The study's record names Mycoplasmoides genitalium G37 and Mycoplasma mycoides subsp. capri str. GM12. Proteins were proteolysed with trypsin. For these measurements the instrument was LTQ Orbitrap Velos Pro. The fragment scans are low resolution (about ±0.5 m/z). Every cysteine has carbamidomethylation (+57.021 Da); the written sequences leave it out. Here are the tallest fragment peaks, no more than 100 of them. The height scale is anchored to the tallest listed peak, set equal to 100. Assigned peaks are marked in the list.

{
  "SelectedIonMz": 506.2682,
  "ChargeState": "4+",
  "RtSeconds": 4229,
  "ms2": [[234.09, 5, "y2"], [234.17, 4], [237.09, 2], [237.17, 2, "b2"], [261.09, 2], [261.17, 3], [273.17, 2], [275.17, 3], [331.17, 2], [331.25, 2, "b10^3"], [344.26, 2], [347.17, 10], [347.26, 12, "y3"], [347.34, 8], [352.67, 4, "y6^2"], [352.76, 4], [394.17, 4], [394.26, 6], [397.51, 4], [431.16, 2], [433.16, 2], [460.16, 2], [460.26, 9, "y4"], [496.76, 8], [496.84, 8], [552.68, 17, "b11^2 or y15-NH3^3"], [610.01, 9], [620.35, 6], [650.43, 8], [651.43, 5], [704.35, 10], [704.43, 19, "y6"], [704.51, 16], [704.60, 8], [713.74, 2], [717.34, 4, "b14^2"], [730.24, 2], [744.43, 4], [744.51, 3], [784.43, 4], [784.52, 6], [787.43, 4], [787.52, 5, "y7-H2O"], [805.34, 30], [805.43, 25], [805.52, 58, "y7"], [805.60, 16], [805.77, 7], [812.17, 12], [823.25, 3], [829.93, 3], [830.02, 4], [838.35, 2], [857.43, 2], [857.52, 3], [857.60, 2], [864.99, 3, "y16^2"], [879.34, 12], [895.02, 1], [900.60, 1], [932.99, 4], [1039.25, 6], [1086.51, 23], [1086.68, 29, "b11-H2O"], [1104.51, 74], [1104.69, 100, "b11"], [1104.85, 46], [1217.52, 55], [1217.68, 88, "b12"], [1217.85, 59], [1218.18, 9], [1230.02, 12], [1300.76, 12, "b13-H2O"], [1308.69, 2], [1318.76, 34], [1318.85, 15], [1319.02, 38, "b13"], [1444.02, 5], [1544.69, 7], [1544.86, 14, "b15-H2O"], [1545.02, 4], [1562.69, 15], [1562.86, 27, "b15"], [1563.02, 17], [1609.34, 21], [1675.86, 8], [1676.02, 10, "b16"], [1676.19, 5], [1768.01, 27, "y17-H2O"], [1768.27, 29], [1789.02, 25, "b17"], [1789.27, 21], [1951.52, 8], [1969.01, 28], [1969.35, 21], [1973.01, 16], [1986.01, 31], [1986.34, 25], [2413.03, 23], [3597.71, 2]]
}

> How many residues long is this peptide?
19 residues in total.

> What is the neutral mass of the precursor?
Mass (neutral) 2021.044 Da, computed as (m/z − 1.00728) × 4.

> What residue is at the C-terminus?
Lysine (K).

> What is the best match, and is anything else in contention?
VHGGEISHSSIITDEILSK
Est. probability: 99%

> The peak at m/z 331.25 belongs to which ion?
The peak at m/z 331.25 is assigned to b10^3, which represents the first 10 residues (VHGGEISHSS), charge 3+.

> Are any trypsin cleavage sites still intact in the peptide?
Zero.

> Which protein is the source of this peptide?
Acetate kinase (ackA, Q6MTX5, Mycoplasma mycoides), residues 89 to 107.